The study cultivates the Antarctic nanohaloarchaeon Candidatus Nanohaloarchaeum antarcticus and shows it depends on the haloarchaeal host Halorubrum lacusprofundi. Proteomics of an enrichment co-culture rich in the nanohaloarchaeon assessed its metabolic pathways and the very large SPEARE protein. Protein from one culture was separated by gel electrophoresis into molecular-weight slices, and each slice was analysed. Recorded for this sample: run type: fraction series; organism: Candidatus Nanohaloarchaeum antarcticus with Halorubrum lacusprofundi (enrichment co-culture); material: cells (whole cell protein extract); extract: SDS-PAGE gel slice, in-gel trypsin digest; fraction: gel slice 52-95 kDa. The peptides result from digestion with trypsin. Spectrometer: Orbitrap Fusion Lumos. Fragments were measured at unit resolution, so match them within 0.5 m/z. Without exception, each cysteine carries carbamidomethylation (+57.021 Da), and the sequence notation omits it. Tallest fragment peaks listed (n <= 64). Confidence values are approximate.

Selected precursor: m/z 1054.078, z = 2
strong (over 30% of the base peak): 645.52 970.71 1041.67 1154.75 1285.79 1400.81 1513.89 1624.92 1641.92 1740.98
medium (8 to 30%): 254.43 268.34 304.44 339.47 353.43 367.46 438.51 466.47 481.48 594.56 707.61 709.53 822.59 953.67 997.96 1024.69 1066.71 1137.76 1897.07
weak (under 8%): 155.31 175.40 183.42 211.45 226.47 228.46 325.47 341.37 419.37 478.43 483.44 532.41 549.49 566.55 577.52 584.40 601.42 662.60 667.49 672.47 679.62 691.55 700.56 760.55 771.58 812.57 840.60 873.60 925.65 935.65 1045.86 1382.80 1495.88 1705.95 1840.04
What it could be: {"LPGVVQLDMLAPLDLLDER": "99%"}
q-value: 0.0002
Precursor neutral mass: 2106.141 Da
Order not fixed by the main ion series: none
Matched peaks: y1 175.40, b2 211.45, b3 268.34, y2 304.44, a4 339.47, b4 367.46, y3 419.37, a5 438.51, b5 466.47, y4 532.41, a6 566.55, b6-NH3 577.52, b6 594.56, y5 645.52, a7 679.62, b7 707.61, y6 760.55, y14-H2O++ 812.57, b8 822.59, y7 873.60, a9 925.65, b9-H2O 935.65, b9 953.67, y8 970.71, y18++ 997.96, y9-NH3 1024.69, y9 1041.67, b10 1066.71, b11 1137.76, y10 1154.75, y11 1285.79, y12-H2O 1382.80, y12 1400.81, y13-H2O 1495.88, y13 1513.89, y14-NH3 1624.92, y14 1641.92, y15 1740.98, y16 1840.04, y17 1897.07